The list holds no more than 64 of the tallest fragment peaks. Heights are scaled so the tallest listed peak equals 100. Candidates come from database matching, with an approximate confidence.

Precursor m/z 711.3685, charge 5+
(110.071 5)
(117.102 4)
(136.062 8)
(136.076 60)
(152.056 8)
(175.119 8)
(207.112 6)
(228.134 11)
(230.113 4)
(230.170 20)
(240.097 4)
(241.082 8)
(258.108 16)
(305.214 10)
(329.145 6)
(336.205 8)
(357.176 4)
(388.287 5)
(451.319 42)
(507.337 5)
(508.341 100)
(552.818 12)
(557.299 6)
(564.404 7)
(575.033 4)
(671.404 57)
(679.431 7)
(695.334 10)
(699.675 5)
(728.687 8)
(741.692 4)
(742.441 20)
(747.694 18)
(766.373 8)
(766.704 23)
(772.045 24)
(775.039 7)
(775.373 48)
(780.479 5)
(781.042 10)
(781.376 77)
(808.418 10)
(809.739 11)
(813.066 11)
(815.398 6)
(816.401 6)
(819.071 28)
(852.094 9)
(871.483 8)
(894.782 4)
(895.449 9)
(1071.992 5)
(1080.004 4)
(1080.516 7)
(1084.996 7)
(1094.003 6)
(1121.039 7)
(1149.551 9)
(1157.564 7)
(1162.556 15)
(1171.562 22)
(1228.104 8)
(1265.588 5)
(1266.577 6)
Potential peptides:
1. [+304.2071]-HDK[+304.2071]DMEEDRASSSSGTIVQEAYGK[+304.2071] - 99%
Formula: C131[13C]21H245N35[15N]6O53S
Monoisotopic mass: 3551.7984 Da
Error: +2.2 ppm
Intensity explained: 64%
Bonds covered: 13 of 23
Observed mass: 3551.806 Da
Order not shown by the fragments: H1-D2, K3-D4, M5-S13
Explained peaks: 110.071 imm(H); 136.076 imm(Y); 228.134 internal VQ; 230.113 internal QE-CO; 240.097 internal QE-H2O; 258.108 internal QE; 305.214 cleaved tag; 329.145 internal QEA; 336.205 y3++; 357.176 internal VQE; 451.319 y1; 508.341 y2; 552.818 b4++; 557.299 b2; 671.404 y3; 699.675 b13+++; 728.687 b14+++; 742.441 y4; 747.694 b15+++; 781.376 b16+++; 808.418 internal K[+304.2071]DME; 819.071 b17+++; 852.094 b18+++; 871.483 y5; 894.782 b19+++; 1121.039 b15++; 1162.556 b16-H2O++; 1171.562 b16++; 1228.104 b17++

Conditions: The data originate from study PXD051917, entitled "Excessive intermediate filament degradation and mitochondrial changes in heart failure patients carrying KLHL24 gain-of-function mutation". Organism of origin: Homo sapiens. The sample was digested using trypsin. Instrument: Orbitrap Exploris 480, HCD.